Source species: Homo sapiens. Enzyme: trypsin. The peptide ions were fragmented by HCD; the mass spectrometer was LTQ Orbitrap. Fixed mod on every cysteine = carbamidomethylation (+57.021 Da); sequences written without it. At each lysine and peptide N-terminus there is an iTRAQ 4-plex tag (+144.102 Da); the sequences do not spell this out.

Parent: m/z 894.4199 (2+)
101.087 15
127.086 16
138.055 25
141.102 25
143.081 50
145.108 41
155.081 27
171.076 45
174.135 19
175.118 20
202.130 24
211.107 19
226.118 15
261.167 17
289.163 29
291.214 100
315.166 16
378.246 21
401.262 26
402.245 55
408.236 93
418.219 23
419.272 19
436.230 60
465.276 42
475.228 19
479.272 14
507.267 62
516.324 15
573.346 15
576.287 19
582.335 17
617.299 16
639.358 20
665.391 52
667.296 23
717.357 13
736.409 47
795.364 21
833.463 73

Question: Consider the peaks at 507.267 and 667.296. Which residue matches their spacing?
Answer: A gap of 160.029 fits cysteine (C) with carbamidomethylation, residue mass 160.031.

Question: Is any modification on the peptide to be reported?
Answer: No modifications to list.

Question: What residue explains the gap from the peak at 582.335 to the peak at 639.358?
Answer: Subtraction gives 57.023, which matches the residue mass of glycine (G) (57.021).

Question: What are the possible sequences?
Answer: {"GSFACQCPPGYQK": "almost certain, 99%"}

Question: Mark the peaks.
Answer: 127.086 (internal-PG-CO); 145.108 (whole tag); 155.081 (internal-PG); 174.135 (a1); 202.130 (b1); 261.167 (a2); 289.163 (b2); 291.214 (y1); 401.262 (y2-H2O); 402.245 (y2-NH3); 408.236 (a3); 418.219 (b3-H2O); 419.272 (y2); 436.230 (b3); 479.272 (a4); 507.267 (b4); 582.335 (y3); 639.358 (y4); 667.296 (b5); 736.409 (y5); 833.463 (y6)

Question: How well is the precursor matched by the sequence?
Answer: m/z calculated: 894.4260. Resulting error: -6.8 ppm.

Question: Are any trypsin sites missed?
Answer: Zero missed sites.

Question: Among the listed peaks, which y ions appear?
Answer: y1, y2, y3, y4, y5 and y6.